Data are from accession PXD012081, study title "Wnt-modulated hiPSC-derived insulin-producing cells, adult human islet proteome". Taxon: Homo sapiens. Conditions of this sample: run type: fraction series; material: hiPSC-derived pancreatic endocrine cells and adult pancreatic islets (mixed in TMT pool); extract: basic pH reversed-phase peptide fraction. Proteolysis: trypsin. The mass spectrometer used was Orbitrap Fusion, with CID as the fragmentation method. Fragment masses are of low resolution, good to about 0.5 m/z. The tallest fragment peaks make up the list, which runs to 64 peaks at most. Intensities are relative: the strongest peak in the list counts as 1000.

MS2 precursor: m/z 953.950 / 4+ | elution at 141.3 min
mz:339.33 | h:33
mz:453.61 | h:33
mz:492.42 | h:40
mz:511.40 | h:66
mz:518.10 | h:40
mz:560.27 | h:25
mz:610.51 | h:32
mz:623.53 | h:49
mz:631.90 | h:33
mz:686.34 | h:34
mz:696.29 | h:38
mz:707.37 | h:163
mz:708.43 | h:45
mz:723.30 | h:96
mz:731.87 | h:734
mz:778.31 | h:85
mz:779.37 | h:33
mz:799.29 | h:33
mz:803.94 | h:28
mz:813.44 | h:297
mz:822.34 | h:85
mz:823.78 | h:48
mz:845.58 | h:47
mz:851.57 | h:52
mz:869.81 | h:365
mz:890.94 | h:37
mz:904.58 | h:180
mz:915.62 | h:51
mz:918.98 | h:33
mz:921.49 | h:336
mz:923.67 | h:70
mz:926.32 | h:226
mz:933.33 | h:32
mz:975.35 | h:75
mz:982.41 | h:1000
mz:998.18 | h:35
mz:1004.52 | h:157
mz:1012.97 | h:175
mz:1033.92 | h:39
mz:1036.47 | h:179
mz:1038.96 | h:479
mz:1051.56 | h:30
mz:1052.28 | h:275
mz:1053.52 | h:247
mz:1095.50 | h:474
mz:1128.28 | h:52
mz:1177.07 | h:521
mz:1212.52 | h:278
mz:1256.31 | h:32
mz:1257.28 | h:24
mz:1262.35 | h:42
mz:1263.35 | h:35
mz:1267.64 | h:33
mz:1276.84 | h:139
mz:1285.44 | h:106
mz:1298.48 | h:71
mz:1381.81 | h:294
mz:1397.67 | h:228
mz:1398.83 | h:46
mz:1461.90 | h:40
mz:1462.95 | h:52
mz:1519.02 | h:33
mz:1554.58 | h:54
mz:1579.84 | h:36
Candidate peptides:
#1 [+229.1629]-NSEYVTEPIQAYIIPSGDAHQSEYIAPC[+57.0215]DC[+57.0215]R (0.99)
Modified residues: a TMT 6/10/11-plex tag on the N-terminus, carbamidomethylation on C28 and carbamidomethylation on C30
Elemental formula: C162[13C]4H251N42[15N]O56S2
Calculated monoisotopic mass: 3811.7661 Da
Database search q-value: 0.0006
Source protein: Xaa-Pro aminopeptidase 1 (XPNPEP1, Q9NQW7)
Position in protein: 19-49
Taxon: Homo sapiens
Order not fixed by the main ion series: N1-E3, T6-E7, P8-Q10, A11-P15, S16-I25, P27-R31
Ion assignments: 560.27: b3+; 707.37: y5+; 708.43: y5+ iso1; 723.30: b4+; 778.31: y6+; 779.37: y6+ iso1; 822.34: b5+; 921.49: y24+++; 933.33: y16++; 1036.47: y8-H2O+; 1052.28: b7+; 1212.52: y21++